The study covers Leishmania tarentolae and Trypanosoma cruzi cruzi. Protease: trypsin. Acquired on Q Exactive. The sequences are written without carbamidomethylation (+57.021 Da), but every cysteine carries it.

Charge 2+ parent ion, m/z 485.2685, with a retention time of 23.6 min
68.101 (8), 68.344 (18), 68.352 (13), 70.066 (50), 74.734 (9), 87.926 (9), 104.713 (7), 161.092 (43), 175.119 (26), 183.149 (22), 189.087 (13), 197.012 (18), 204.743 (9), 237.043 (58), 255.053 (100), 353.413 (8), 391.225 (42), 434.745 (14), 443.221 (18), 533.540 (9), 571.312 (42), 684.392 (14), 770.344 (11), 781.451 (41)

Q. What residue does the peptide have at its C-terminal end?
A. Arginine, i.e. R.

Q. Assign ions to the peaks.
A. y1 175.12, y3 443.22, y4 571.31, y5 684.39, y6 781.45, y6++ 391.23, y7++ 434.75, b2 189.09, a2 161.09, P immonium 70.07

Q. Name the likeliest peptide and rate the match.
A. TSPLKMHR
Confidence in the match: 0.99

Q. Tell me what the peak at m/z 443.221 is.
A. The peak at m/z 443.221 is y3: the last 3 residues (MHR), charge 1+.